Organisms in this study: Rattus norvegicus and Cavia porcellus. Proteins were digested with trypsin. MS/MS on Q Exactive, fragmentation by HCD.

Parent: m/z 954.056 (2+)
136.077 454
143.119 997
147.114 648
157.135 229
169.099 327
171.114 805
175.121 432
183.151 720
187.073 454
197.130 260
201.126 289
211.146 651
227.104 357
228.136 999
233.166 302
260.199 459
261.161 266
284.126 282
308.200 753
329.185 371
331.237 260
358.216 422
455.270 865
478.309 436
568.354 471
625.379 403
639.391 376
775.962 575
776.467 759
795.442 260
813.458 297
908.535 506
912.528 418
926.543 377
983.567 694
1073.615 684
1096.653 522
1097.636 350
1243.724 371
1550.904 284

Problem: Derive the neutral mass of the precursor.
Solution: M = (m/z − 1.00728) × 2 = 1906.097 Da.

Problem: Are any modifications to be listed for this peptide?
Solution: Modifications to report: none.

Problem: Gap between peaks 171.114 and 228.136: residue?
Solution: gap=57.022; residue=glycine (G); residue mass=57.021

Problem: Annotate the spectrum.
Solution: y1 +K at 147.114; y2 +I at 260.199; y3 +A at 331.237; y4 +F at 478.309; y5 +F at 625.379; y8 +SSI at 912.528; y9 +A at 983.567; y10 +L at 1096.653; y11 +F at 1243.724; y14 +PPL at 1550.904; y14(2+) at 775.962; b2 +AV at 171.114; b3 +G at 228.136; a2 at 143.119; internal PL-28 at 183.151; internal GE at 187.073; internal SI at 201.126; internal PL at 211.146; internal EP at 227.104; internal LF-28 at 233.166; internal LF at 261.161; internal GEP at 284.126; internal PPL at 308.200; internal PLF at 358.216; internal PPLF at 455.270; internal PPLFL at 568.354; internal PPLFLA at 639.391; y14(2+) 13C at 776.467

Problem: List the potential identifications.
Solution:
#1 AVGEPPLFLASSIFFAIK	high, 99%

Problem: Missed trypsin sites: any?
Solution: No missed cleavages.